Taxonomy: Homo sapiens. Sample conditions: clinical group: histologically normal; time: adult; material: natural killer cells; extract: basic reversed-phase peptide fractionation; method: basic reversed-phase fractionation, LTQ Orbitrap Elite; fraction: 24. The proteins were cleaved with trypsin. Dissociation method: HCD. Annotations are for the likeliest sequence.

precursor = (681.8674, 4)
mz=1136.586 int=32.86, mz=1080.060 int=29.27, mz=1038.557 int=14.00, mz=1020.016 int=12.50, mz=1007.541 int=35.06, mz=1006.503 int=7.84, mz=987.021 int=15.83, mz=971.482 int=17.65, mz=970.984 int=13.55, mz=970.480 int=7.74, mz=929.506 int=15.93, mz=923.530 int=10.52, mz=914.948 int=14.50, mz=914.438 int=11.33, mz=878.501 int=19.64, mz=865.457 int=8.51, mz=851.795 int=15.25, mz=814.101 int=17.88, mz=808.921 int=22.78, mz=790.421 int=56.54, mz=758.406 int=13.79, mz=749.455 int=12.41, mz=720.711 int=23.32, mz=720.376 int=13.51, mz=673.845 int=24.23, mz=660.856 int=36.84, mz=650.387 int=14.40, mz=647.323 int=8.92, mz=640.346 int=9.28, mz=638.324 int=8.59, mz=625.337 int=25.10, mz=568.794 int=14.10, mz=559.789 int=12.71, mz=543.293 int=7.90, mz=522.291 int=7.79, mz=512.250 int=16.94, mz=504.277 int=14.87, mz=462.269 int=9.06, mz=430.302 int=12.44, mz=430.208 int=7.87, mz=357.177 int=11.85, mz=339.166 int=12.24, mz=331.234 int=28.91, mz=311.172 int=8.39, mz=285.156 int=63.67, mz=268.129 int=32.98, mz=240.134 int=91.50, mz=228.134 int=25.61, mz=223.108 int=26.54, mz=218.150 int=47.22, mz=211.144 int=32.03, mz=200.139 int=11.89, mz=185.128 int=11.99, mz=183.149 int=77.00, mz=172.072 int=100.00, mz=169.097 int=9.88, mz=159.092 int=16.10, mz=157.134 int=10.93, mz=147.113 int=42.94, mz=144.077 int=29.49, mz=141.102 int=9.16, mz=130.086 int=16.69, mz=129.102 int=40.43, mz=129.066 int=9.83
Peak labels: y1 147.113, y2 218.150, y3 331.234, y4 430.302, y8 923.530, y8++ 462.269, y9 1038.557, y14++ 808.921, y15++ 865.457, y16++ 929.506, y17++ 987.021, y18++ 1080.060, y18+++ 720.376, y20+++ 790.421, y21+++ 814.101, y22+++ 851.795, b1 172.072, b2 285.156, y1-H2O 129.102, y1-NH3 130.086, y2-H2O 200.139, b2-NH3 268.129, b3-NH3 339.166, a1 144.077, int. AP-CO 141.102, int. LA-CO 157.134, int. AP 169.097, int. PI-CO 183.149, int. LA 185.128, int. PI 211.144, int. NI 228.134, int. ENI 357.177, int. WDK 430.208, int. PIWD 512.250, int. IWDK 543.293, int. PIWDK 640.346, immonium W 159.092, y18+++ 13C 720.711
Interpretation: (+43.01)-QLAPIWDKLGETYKDHENIVIAK (confident)
Mods: carbamylation on the N-terminus | Explained intensity: 65% | Residues whose order the peaks leave open: P4-I5, G10-K14, H16-I19